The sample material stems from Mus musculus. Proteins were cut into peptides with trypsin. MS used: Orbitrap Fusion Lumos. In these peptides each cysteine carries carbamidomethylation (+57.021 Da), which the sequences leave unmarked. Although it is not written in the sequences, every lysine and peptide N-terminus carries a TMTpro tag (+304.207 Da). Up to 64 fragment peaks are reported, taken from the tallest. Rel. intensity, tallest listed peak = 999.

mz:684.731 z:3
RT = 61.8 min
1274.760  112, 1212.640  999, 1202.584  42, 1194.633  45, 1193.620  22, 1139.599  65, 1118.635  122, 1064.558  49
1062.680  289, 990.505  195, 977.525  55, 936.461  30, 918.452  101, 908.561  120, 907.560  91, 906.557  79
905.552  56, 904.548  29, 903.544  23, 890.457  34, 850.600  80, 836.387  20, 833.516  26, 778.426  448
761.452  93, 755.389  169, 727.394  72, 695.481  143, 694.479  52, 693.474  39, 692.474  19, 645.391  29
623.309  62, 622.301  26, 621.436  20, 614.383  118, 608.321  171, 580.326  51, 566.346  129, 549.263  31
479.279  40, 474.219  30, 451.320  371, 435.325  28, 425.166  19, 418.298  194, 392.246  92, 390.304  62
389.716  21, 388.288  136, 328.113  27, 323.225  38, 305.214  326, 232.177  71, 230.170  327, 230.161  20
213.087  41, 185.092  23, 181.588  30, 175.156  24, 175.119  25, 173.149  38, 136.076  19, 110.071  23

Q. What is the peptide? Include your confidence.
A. LKPDPDPDDK
Conf.: confident, 99%

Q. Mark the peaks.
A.
ion	m/z
y_1	451.32
y_2	566.35
y_4	778.43
y_4++	389.72
y_6	990.51
y_8	1202.58
b_1	418.30
b_2	850.60
b_4	1062.68
b_6	1274.76
a_1	390.30
int. DPD	328.11
int. PDPD	425.17
int. KPD	645.39
intact tag	305.21

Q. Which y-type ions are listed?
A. y1, y2, y4, y6 and y8.